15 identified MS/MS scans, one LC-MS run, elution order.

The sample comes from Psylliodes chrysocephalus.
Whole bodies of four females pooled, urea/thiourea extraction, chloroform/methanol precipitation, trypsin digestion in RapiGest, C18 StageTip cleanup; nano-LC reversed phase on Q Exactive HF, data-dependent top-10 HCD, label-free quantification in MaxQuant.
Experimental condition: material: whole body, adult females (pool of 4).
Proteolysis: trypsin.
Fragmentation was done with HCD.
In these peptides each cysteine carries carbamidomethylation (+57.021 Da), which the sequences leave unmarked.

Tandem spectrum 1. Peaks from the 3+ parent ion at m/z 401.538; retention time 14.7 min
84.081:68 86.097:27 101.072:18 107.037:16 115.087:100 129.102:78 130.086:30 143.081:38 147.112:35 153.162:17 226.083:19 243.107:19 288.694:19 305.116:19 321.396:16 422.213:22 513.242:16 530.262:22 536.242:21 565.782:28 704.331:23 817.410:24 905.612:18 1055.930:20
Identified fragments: 147.112 (y1 +K) | 704.331 (y5) | 817.410 (y6 +L) | 530.262 (y8 2+ +NQ) | 565.782 (y9 2+ +A) | 143.081 (b2 +AA) | 129.102 (y1-H2O) | 130.086 (y1-NH3) | 115.087 (a2) | 243.107 (int(NQ)) | 84.081 (Imm-K-NH3) | 86.097 (Imm-L/I) | 101.072 (Imm-Q)
Rank 1: AANQLHEYQK via the M+1 peak (almost certain)
Elemental formula: C52H80N16O17

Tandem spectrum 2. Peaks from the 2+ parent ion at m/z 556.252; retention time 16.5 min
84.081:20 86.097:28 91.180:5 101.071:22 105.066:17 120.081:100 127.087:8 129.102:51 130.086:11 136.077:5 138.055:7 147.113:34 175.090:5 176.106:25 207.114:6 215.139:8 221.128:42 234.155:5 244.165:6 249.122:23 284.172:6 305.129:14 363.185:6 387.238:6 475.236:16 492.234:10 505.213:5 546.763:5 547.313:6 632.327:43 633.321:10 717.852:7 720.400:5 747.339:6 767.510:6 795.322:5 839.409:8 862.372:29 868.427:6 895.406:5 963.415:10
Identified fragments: 147.113 (y1 +K) | 363.185 (y3 +SE) | 632.327 (y6 +PTA) | 747.339 (y7 +D) | 862.372 (y8 +D) | 963.415 (y9 +T) | 249.122 (b2 +FT) | 129.102 (y1-H2O) | 130.086 (y1-NH3) | 221.128 (a2) | 84.081 (Imm-K-NH3) | 120.081 (Imm-F)
Rank 1: FTDDPTASEK via the M+1 peak (almost certain)
Elemental formula: C47H71N11O20

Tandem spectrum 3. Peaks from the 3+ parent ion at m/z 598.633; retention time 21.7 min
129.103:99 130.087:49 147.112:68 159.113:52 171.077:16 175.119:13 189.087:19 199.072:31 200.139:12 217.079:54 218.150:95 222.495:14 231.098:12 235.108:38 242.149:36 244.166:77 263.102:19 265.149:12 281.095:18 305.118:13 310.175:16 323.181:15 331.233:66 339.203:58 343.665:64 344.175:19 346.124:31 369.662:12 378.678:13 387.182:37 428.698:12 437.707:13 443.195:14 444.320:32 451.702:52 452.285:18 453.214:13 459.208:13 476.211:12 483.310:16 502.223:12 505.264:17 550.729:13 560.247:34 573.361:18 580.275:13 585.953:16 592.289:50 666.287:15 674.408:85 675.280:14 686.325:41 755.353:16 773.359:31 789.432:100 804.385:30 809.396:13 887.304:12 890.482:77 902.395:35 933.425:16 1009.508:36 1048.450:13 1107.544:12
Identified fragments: 147.112 (y1 +K) | 218.150 (y2 +A) | 331.233 (y3 +I) | 444.320 (y4 +I) | 573.361 (y5 +E) | 674.408 (y6 +T) | 789.432 (y7 +D) | 890.482 (y8 +T) | 323.181 (b3 +KGH) | 686.325 (b6 +SFE) | 343.665 (b6 2+) | 773.359 (b7 +S) | 387.182 (b7 2+) | 902.395 (b8 +E) | 451.702 (b8 2+) | 502.223 (b9 2+ +T) | 129.103 (y1-H2O) | 130.087 (y1-NH3) | 200.139 (y2-H2O) | 755.353 (b7-H2O) | 443.195 (b8-NH3 2+) | 550.729 (b10-H2O 2+) | 592.289 (prec-NH3 3+) | 189.087 (int(ES-CO)) | 199.072 (int(ES-H2O)) | 217.079 (int(ES)) | 231.098 (int(ET)) | 235.108 (int(SF)) | 346.124 (int(ESE)) | 459.208 (int(DTEI))
Rank 1: KGHSFESETDTEIIAK via the M+2 peak (almost certain)
Elemental formula: C77H122N20O29

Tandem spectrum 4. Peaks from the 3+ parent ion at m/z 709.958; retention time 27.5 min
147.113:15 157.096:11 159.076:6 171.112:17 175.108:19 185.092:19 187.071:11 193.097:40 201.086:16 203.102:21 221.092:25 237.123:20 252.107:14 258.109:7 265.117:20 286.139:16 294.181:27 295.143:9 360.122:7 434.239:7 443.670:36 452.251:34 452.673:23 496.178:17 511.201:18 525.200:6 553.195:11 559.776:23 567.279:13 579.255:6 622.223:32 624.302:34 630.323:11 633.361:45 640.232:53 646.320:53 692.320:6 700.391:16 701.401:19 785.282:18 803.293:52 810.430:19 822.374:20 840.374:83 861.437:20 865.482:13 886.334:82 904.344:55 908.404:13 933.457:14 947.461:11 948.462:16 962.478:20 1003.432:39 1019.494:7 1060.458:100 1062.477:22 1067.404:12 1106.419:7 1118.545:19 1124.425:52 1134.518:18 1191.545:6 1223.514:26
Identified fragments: 147.113 (y1 +K) | 294.181 (y2 +F) | 452.251 (y4 +GT) | 567.279 (y5 +D) | 624.302 (y6 +G) | 840.374 (y8 +ES) | 1003.432 (y9 +Y) | 1060.458 (y10 +G) | 1223.514 (y11 +Y) | 252.107 (b2 +HN) | 496.178 (b4 +ED) | 553.195 (b5 +G) | 640.232 (b6 +S) | 803.293 (b7 +Y) | 904.344 (b8 +T) | 452.673 (b8 2+) | 1067.404 (b9 +Y) | 1124.425 (b10 +G) | 434.239 (y4-H2O) | 822.374 (y8-H2O) | 622.223 (b6-H2O) | 785.282 (b7-H2O) | 886.334 (b8-H2O) | 443.670 (b8-H2O 2+) | 525.200 (b9-H2O 2+) | 1106.419 (b10-H2O) | 159.076 (int(GT)) | 193.097 (int(YG-CO)) | 221.092 (int(YG)) | 237.123 (int(YT-CO)) | 265.117 (int(YT))
Rank 1: HNEDGSYTYGYESGDGTFK via the M+1 peak (almost certain)
Elemental formula: C92H123N23O36

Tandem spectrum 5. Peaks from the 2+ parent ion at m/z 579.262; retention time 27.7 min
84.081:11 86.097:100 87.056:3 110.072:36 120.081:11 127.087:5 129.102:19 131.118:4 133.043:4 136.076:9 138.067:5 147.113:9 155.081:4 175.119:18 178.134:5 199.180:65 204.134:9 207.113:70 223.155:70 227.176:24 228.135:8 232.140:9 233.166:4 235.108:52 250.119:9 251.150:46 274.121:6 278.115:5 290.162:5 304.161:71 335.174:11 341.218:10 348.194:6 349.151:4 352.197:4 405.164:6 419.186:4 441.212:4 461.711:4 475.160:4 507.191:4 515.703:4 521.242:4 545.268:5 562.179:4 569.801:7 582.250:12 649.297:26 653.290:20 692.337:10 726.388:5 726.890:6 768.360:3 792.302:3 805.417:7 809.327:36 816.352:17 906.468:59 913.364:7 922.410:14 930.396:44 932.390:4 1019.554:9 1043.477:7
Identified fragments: 147.113 (y1 +K) | 204.134 (y2 +G) | 335.174 (y3 +M) | 521.242 (y5 +GE) | 649.297 (y7 +AG) | 809.327 (y8 +C) | 405.164 (y8 2+) | 922.410 (y9 +I) | 461.711 (y9 2+) | 235.108 (b2 +SF) | 348.194 (b3 +I) | 129.102 (y1-H2O) | 792.302 (y8-NH3) | 207.113 (a2) | 84.081 (Imm-K-NH3) | 86.097 (Imm-L/I) | 120.081 (Imm-F) | 133.043 (Imm-C(cam))
Rank 1: SFICAGGEMGK via the M+1 peak (almost certain)
Elemental formula: C48H77N13O16S2

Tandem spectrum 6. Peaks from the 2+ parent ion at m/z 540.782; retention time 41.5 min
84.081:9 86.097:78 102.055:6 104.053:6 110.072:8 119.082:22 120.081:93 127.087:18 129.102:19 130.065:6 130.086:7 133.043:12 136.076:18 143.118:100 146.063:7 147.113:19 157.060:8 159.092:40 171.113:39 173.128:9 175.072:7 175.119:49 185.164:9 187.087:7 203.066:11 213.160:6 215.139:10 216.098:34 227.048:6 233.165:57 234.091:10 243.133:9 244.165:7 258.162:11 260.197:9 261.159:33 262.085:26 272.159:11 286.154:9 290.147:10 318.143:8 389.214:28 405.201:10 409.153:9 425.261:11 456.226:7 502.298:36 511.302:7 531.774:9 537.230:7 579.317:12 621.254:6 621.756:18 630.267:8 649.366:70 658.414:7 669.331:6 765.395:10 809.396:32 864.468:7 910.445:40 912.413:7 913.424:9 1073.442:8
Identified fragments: 147.113 (y1 +K) | 260.197 (y2 +L) | 579.317 (y5 +TMS) | 765.395 (y6 +W) | 864.468 (y7 +V) | 216.098 (b2 +TN) | 129.102 (y1-H2O) | 130.086 (y1-NH3) | 84.081 (Imm-K-NH3) | 86.097 (Imm-L/I) | 104.053 (Imm-M) | 159.092 (Imm-W)
Rank 1: TNVWTMSLK via the M+1 peak (highly likely)
Elemental formula: C48H78N12O14S

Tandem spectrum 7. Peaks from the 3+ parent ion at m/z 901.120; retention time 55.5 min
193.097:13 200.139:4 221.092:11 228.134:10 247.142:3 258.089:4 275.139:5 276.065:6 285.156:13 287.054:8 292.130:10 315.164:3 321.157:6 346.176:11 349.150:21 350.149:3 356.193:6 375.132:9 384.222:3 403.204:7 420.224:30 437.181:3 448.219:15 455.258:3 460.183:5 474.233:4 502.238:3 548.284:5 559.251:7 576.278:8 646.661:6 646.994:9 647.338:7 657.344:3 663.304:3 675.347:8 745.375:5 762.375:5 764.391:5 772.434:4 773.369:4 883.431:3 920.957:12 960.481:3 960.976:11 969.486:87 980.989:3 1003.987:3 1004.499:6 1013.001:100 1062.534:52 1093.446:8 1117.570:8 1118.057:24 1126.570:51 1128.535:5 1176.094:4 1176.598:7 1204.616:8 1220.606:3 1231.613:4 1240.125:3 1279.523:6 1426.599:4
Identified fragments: 773.369 (y5) | 764.391 (y12 2+) | 920.957 (y15 2+ +PSE) | 969.486 (y16 2+ +P) | 1013.001 (y17 2+ +S) | 1062.534 (y18 2+ +V) | 1126.570 (y19 2+ +Q) | 1176.094 (y20 2+ +V) | 1204.616 (y21 2+ +G) | 1240.125 (y22 2+ +A) | 221.092 (b2 +GY) | 292.130 (b3 +A) | 349.150 (b4 +G) | 448.219 (b5 +V) | 576.278 (b6 +Q) | 675.347 (b7 +V) | 762.375 (b8 +S) | 960.481 (y16-H2O 2+) | 960.976 (y16-NH3 2+) | 1004.499 (y17-NH3 2+) | 1117.570 (y19-H2O 2+) | 1118.057 (y19-NH3 2+) | 1231.613 (y22-NH3 2+) | 559.251 (b6-NH3) | 657.344 (b7-H2O) | 1003.987 (b20-NH3 2+) | 193.097 (a2) | 321.157 (a4) | 420.224 (a5) | 548.284 (a6) | 200.139 (int(VQ-CO)) | 228.134 (int(VQ)) | 285.156 (int(GVQ)) | 315.164 (int(QVS)) | 356.193 (int(AGVQ)) | 384.222 (int(GVQV)) | 1176.598 (y20 2+ isotope)
Rank 1: GYAGVQVSPPSENTVIGNRPWWER via the M+2 peak (highly likely)
Elemental formula: C121H179N35O36

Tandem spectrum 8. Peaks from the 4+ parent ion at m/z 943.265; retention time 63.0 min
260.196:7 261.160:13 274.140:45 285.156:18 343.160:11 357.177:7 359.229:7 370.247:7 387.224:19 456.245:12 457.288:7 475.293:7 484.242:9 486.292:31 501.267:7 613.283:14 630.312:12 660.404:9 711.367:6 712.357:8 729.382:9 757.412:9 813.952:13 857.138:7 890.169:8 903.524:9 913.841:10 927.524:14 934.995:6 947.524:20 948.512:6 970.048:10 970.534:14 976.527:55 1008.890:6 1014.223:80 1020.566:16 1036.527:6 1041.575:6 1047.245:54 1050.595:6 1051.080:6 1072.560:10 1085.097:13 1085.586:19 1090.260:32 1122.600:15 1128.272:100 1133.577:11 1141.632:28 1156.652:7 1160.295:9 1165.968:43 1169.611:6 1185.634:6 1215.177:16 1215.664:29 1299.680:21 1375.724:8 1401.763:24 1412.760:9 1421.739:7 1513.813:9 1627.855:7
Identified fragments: 660.404 (y6) | 903.524 (y8 +KD) | 1133.577 (y10 +DD) | 1375.724 (y12 +NK) | 1050.595 (y20 2+) | 857.138 (y24 3+) | 890.169 (y25 3+ +V) | 913.841 (y26 3+ +A) | 947.524 (y27 3+ +T) | 976.527 (y28 3+ +S) | 1014.223 (y29 3+ +I) | 1047.245 (y30 3+ +V) | 1090.260 (y31 3+ +E) | 1128.272 (y32 3+ +N) | 274.140 (b3 +SSV) | 387.224 (b4 +I) | 501.267 (b5 +N) | 630.312 (b6 +E) | 729.382 (b7 +V) | 1165.968 (b34 3+) | 757.412 (y7-H2O) | 927.524 (y17-NH3 2+) | 1041.575 (y20-H2O 2+) | 484.242 (b5-NH3) | 613.283 (b6-NH3) | 711.367 (b7-H2O) | 712.357 (b7-NH3) | 359.229 (a4) | 343.160 (int(NEV)) | 357.177 (int(INE)) | 456.245 (int(VINE))
Rank 1: SSVINEVISTAVTRPDGATAVVILNKDDKDVSVTVR via the M+1 peak (highly likely)
Elemental formula: C161H278N46O57

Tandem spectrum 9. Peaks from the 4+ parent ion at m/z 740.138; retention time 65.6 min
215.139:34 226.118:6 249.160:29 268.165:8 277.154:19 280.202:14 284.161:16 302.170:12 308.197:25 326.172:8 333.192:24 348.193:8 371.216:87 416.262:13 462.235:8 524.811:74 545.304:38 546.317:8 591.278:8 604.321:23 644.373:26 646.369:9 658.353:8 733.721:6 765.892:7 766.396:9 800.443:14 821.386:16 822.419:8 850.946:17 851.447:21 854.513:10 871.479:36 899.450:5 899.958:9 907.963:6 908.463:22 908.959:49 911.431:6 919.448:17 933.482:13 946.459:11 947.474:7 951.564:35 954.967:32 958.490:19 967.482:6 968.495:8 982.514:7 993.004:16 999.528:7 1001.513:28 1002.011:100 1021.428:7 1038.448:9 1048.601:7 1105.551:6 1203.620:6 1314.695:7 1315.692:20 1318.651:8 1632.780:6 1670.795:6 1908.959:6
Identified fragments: 416.262 (y3 +IQR) | 545.304 (y4 +E) | 644.373 (y5 +V) | 371.216 (y6 2+ +P) | 854.513 (y7 +I) | 951.564 (y8 +P) | 524.811 (y9 2+ +P) | 277.154 (b2 +YI) | 348.193 (b3 +A) | 462.235 (b4 +N) | 591.278 (b5 +E) | 1038.448 (b9) | 821.386 (b15 2+) | 919.448 (b17 2+ +PV) | 954.967 (b18 2+ +A) | 1021.428 (b9-NH3) | 946.459 (b18-NH3 2+) | 249.160 (a2) | 226.118 (int(QP)) | 268.165 (int(PVA)) | 308.197 (int(PPI)) | 326.172 (int(PVE)) | 604.321 (int(PQGAHL))
Rank 1: YIANEDGFQPQGAHLPVAPPIPVEIQR via the M+1 peak (almost certain)
Elemental formula: C135H206N36O39

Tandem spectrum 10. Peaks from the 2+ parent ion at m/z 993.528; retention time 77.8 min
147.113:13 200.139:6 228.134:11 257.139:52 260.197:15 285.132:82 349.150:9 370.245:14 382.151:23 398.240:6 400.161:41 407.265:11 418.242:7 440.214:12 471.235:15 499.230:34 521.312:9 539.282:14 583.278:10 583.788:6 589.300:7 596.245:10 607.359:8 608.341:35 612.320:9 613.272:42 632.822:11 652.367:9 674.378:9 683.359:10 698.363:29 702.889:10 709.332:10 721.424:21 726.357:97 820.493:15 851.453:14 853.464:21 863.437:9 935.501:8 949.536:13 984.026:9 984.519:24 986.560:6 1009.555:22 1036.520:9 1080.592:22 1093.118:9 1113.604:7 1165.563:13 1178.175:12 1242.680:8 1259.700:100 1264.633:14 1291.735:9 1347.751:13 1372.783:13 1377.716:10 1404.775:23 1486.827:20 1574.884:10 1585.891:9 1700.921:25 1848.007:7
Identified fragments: 147.113 (y1 +K) | 260.197 (y2 +L) | 407.265 (y3 +F) | 521.312 (y4 +N) | 608.341 (y5 +S) | 721.424 (y6 +I) | 820.493 (y7 +V) | 949.536 (y8 +E) | 1259.700 (y11 +PNV) | 1372.783 (y12 +L) | 1486.827 (y13 +N) | 1585.891 (y14 +V) | 1700.921 (y15 +D) | 285.132 (b2 +HF) | 400.161 (b3 +D) | 499.230 (b4 +V) | 613.272 (b5 +N) | 726.357 (b6 +L) | 1036.520 (b9 +PNV) | 1165.563 (b10 +E) | 1264.633 (b11 +V) | 632.822 (b11 2+) | 1377.716 (b12 +I) | 863.437 (b15 2+ +SNF) | 1242.680 (y11-NH3) | 382.151 (b3-H2O) | 596.245 (b5-NH3) | 709.332 (b6-NH3) | 257.139 (a2) | 471.235 (a4) | 698.363 (a6) | 984.026 (prec-H2O 2+) | 984.519 (prec-NH3 2+) | 200.139 (int(NL-CO)) | 228.134 (int(NL)) | 349.150 (int(SNF)) | 440.214 (int(PNVE)) | 539.282 (int(PNVEV)) | 652.367 (int(PNVEVI))
Rank 1: HFDVNLPNVEVISNFLK via the M+1 peak (almost certain)
Elemental formula: C92H141N23O26

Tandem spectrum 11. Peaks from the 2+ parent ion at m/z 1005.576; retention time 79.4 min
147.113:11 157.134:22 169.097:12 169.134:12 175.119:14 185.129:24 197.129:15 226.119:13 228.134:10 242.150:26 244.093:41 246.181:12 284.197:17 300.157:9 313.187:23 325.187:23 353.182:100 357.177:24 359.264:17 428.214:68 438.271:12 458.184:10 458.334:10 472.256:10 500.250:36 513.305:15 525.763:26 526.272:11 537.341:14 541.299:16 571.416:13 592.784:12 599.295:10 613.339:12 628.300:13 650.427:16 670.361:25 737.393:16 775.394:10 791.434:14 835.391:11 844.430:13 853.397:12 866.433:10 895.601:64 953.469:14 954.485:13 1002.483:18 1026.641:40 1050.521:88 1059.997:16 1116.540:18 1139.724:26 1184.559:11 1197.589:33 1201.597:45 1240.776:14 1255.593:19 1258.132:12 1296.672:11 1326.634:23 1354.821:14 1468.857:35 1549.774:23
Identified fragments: 147.113 (y1 +K) | 246.181 (y2 +V) | 359.264 (y3 +L) | 458.334 (y4 +V) | 571.416 (y5 +L) | 895.601 (y8 +PQV) | 1026.641 (y9 +M) | 1139.724 (y10 +I) | 1240.776 (y11 +T) | 1354.821 (y12 +N) | 1468.857 (y13 +N) | 185.129 (b2 +AL) | 313.187 (b3 +Q) | 428.214 (b4 +D) | 541.299 (b5 +I) | 157.134 (a2) | 513.305 (a5) | 325.187 (int(PQV)) | 357.177 (int(LQD)) | 438.271 (int(PQVL)) | 537.341 (int(PQVLV)) | 650.427 (int(PQVLVL))
Rank 1: ALQDINNTIMPQVLVLVK via the M+1 peak (almost certain)
Elemental formula: C90H157N23O26S

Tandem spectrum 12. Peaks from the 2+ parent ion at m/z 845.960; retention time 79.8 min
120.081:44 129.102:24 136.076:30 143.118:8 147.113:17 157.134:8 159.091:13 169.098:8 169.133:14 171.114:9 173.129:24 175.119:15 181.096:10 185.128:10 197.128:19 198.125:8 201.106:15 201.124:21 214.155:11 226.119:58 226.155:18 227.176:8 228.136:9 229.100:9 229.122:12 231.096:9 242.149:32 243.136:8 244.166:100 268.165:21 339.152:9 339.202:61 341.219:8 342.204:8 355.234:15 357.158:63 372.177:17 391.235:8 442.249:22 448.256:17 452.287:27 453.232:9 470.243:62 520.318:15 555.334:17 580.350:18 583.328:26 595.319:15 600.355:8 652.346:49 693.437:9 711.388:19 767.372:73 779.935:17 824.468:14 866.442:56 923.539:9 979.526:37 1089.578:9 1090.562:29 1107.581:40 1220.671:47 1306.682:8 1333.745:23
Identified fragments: 147.113 (y1 +K) | 244.166 (y2 +P) | 391.235 (y3 +F) | 448.256 (y4 +G) | 595.319 (y5 +F) | 652.346 (y6 +G) | 767.372 (y7 +N(deam)) | 866.442 (y8 +V) | 979.526 (y9 +I) | 1107.581 (y10 +Q) | 1220.671 (y11 +L) | 1333.745 (y12 +L) | 779.935 (y14 2+ +PQ) | 229.100 (b2 +MP) | 357.158 (b3 +Q) | 470.243 (b4 +L) | 583.328 (b5 +L) | 711.388 (b6 +Q) | 824.468 (b7 +I) | 923.539 (b8 +V) | 129.102 (y1-H2O) | 226.155 (y2-H2O) | 1090.562 (y10-NH3) | 339.152 (b3-H2O) | 201.106 (a2) | 442.249 (a4) | 555.334 (a5) | 198.125 (int(PQ-CO)) | 214.155 (int(QL-CO)) | 226.119 (int(PQ)) | 227.176 (int(LL)) | 242.149 (int(QL)) | 339.202 (int(PQL)) | 341.219 (int(QIV)) | 355.234 (int(QLL)) | 452.287 (int(PQLL)) | 580.350 (int(PQLLQ)) | 120.081 (Imm-F)
Rank 1: MPQLLQIVN(deam)GFGFPK via the M+1 peak (highly likely)
Elemental formula: C80H124N18O20S

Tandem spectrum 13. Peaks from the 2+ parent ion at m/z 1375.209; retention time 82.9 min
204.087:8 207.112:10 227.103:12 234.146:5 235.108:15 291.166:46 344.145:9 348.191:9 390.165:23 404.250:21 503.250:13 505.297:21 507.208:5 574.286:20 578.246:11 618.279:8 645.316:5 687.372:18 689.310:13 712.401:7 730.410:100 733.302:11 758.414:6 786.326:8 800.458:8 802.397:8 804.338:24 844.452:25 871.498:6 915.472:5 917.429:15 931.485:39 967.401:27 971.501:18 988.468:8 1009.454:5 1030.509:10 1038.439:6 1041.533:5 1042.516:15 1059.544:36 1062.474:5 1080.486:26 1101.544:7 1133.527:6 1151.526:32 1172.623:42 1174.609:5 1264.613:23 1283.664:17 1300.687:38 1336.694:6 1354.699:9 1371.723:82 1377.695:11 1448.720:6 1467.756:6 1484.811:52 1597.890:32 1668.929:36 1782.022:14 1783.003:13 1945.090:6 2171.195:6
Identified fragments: 234.146 (y2 +SK) | 291.166 (y3 +G) | 404.250 (y4 +L) | 505.297 (y5 +T) | 730.410 (y7 +PQ) | 844.452 (y8 +N) | 931.485 (y9 +S) | 1059.544 (y10 +Q) | 1172.623 (y11 +L) | 1300.687 (y12 +Q) | 1371.723 (y13 +A) | 1484.811 (y14 +L) | 1597.890 (y15 +L) | 1668.929 (y16 +A) | 1782.022 (y17 +L) | 1945.090 (y18 +Y) | 2171.195 (y20 +PE) | 235.108 (b2 +AY) | 348.191 (b3 +L) | 578.246 (b5 +DD) | 804.338 (b7 +PE) | 967.401 (b8 +Y) | 1080.486 (b9 +L) | 1151.526 (b10 +A) | 1264.613 (b11 +L) | 1377.695 (b12 +L) | 1448.720 (b13 +A) | 712.401 (y7-H2O) | 1041.533 (y10-H2O) | 1042.516 (y10-NH3) | 1283.664 (y12-NH3) | 1354.699 (y13-NH3) | 786.326 (b7-H2O) | 1062.474 (b9-H2O) | 1133.527 (b10-H2O) | 207.112 (a2) | 227.103 (int(PE)) | 344.145 (int(LDD)) | 390.165 (int(PEY)) | 503.250 (int(PEYL)) | 507.208 (int(YLDD)) | 574.286 (int(PEYLA)) | 687.372 (int(PEYLAL))
Rank 1: AYLDDPEYLALLAQLQSNPQTLGSK via the M+1 peak (almost certain)
Elemental formula: C123H194N30O41

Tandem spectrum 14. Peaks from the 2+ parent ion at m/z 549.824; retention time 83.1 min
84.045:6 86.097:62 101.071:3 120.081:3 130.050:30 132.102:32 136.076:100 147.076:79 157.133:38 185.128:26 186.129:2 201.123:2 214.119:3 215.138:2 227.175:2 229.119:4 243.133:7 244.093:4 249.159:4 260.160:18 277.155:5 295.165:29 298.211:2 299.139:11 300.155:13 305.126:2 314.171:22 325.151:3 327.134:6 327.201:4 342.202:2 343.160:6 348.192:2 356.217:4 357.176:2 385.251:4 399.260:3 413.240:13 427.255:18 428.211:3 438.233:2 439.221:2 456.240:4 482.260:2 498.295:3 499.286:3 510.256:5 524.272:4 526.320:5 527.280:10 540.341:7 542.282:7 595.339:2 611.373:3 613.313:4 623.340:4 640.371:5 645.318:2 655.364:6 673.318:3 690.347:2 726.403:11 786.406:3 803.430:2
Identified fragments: 147.076 (y1 +Q) | 260.160 (y2 +I) | 185.128 (b2 +AI) | 314.171 (b3 +E) | 427.255 (b4 +I) | 540.341 (b5 +L) | 611.373 (b6 +A) | 726.403 (b7 +D) | 130.050 (y1-NH3) | 243.133 (y2-NH3) | 356.217 (y3-NH3) | 542.282 (y5-NH3) | 655.364 (y6-NH3) | 157.133 (a2) | 399.260 (a4) | 201.123 (int(DI-CO)) | 227.175 (int(IL)) | 229.119 (int(DI)) | 298.211 (int(ILA)) | 300.155 (int(LAD)) | 342.202 (int(DII)) | 413.240 (int(ILAD)) | 84.045 (Imm-E-H2O) | 86.097 (Imm-L/I) | 101.071 (Imm-Q)
Rank 1: AIEILADIIQ (almost certain)
Elemental formula: C50H87N11O16

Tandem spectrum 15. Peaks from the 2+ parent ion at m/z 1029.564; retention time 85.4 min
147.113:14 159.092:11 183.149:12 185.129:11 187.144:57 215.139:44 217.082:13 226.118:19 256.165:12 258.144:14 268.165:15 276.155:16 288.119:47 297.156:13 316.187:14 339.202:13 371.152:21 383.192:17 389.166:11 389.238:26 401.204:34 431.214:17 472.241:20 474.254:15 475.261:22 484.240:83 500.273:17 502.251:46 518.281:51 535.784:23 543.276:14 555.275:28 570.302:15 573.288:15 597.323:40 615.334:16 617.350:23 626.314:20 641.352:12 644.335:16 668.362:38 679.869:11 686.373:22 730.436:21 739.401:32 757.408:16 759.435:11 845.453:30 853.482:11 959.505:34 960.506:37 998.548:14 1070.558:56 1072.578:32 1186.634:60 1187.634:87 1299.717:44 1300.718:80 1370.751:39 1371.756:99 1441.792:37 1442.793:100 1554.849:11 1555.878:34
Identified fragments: 147.113 (y1 +K) | 276.155 (y2 +E) | 389.238 (y3 +L) | 518.281 (y4 +E) | 617.350 (y5 +V) | 730.436 (y6 +L) | 845.453 (y7 +D) | 959.505 (y8 +N) | 1072.578 (y9 +I) | 1186.634 (y10 +N) | 1299.717 (y11 +L) | 1370.751 (y12 +A) | 1441.792 (y13 +A) | 215.139 (b2 +TI) | 316.187 (b3 +T) | 431.214 (b4 +D) | 502.251 (b5 +A) | 615.334 (b6 +L) | 686.373 (b7 +A) | 757.408 (b8 +A) | 258.144 (y2-H2O) | 500.273 (y4-H2O) | 641.352 (y11-H2O 2+) | 484.240 (b5-H2O) | 597.323 (b6-H2O) | 668.362 (b7-H2O) | 739.401 (b8-H2O) | 187.144 (a2) | 474.254 (a5) | 185.129 (int(AL)) | 217.082 (int(TD)) | 256.165 (int(ALA)) | 288.119 (int(TDA)) | 401.204 (int(ITDA)) | 960.506 (y8 isotope) | 1187.634 (y10 isotope) | 1300.718 (y11 isotope) | 1371.756 (y12 isotope) | 1442.793 (y13 isotope)
Rank 1: TITDALAALNINDLVELEK via the M+2 peak (almost certain)
Elemental formula: C90H154N22O32